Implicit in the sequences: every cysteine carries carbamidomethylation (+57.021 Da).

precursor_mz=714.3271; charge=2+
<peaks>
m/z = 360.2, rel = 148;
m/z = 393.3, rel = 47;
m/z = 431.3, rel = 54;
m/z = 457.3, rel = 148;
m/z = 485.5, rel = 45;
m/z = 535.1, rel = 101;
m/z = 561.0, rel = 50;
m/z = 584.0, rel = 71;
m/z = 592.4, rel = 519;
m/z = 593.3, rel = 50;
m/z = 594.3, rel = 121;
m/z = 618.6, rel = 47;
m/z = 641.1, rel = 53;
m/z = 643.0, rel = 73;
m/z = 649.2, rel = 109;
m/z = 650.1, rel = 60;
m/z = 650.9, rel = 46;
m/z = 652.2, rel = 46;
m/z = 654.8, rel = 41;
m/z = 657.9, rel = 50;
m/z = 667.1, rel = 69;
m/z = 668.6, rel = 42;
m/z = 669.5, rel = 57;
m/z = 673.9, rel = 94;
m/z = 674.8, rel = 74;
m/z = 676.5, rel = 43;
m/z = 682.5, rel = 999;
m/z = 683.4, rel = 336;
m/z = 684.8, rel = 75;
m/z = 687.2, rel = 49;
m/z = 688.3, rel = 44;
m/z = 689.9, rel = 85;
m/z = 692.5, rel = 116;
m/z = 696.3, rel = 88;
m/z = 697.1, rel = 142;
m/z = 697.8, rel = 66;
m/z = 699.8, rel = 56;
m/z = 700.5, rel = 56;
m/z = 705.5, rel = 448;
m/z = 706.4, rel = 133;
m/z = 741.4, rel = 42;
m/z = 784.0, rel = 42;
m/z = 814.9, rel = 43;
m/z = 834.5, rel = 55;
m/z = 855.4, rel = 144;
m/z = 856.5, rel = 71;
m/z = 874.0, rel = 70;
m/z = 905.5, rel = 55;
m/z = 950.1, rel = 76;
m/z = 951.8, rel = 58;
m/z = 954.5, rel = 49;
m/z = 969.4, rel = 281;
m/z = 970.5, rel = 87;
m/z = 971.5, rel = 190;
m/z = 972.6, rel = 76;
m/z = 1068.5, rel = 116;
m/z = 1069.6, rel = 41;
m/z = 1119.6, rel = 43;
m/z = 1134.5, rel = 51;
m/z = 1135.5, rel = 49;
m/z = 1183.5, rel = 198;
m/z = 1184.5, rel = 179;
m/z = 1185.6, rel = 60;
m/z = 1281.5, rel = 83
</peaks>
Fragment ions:
* 360.2 = b3
* 431.3 = a4
* 457.3 = y3
* 535.1 = y8++
* 592.4 = y9++
* 594.3 = y4
* 649.2 = y10++
* 687.2 = b6
* 705.5 = precursor-H2O++
* 741.4 = y5
* 834.5 = b7
* 855.4 = y6
* 856.5 = y6 13C
* 954.5 = b8-NH3
* 969.4 = y7
* 970.5 = y7 13C
* 971.5 = b8
* 972.6 = b8 13C
* 1068.5 = y8
* 1069.6 = y8 13C
* 1134.5 = b9
* 1183.5 = y9
* 1184.5 = y9 13C
* 1281.5 = b10
Hits:
#1 MIDVNNFHYM[+15.9949]K (almost certain)
Formula: C63H94N16O18S2 | Calculated monoisotopic mass: 1426.6373 Da | Error: +1.6 ppm | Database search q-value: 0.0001 | Precursor neutral mass: 1426.640 Da

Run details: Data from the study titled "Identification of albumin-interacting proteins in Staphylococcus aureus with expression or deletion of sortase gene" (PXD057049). Sampled organism(s): Staphylococcus aureus. Recorded for this sample: genotype: srtA deletion; treatment: albumin bait; extract: albumin pull-down. The protease used was trypsin. MS/MS on LTQ Orbitrap Elite, fragmentation by CID. Fragment m/z values are accurate only to about 0.5.